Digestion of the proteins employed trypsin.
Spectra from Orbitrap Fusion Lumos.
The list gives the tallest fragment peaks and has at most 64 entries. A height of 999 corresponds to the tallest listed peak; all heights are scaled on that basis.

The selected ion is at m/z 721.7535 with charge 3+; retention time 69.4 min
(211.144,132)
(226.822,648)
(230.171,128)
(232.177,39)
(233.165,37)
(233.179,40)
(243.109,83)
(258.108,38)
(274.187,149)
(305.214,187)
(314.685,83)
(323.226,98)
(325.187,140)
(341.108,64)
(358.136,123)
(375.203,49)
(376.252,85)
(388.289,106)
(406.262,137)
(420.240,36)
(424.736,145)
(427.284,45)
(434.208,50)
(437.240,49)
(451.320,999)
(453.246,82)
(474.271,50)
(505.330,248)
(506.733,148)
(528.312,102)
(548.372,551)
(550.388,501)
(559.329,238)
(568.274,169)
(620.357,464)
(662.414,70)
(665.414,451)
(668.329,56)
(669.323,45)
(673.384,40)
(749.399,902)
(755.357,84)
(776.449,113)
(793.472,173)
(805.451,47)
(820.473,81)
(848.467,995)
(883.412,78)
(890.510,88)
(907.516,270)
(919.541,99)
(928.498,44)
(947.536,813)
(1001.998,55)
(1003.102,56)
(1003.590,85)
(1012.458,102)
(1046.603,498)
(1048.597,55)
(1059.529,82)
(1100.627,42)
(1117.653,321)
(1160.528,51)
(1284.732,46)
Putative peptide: [+304.2071]-TVN[+0.9840]EVVVPINQDVK[+304.2071]
Assignment confidence: 99%
Calculated mass: 2162.2444 Da; Explained intensity: 68%; Bond coverage: 12 of 13; Protein match: Cytochrome c oxidase subunit 2 (ctaC, Q6MR15); Protein positions: 126-139; Protein's organism: Bdellovibrio bacteriovorus; Order taken from the database: P8-I9
What each peak is: 211.144 is internal-PI, 243.109 is internal-NQ, 305.214 is cleaved tag, 325.187 is internal-PIN, 358.136 is internal-NQD, 406.262 is b1, 451.320 is y1, 453.246 is internal-PINQ, 505.330 is b2, 550.388 is y2, 559.329 is y7++, 568.274 is internal-PINQD, 620.357 is b3, 665.414 is y3, 749.399 is b4, 776.449 is y4-NH3, 793.472 is y4, 820.473 is a5, 848.467 is b5, 907.516 is y5, 919.541 is a6, 947.536 is b6, 1046.603 is b7, 1100.627 is y7-NH3, 1117.653 is y7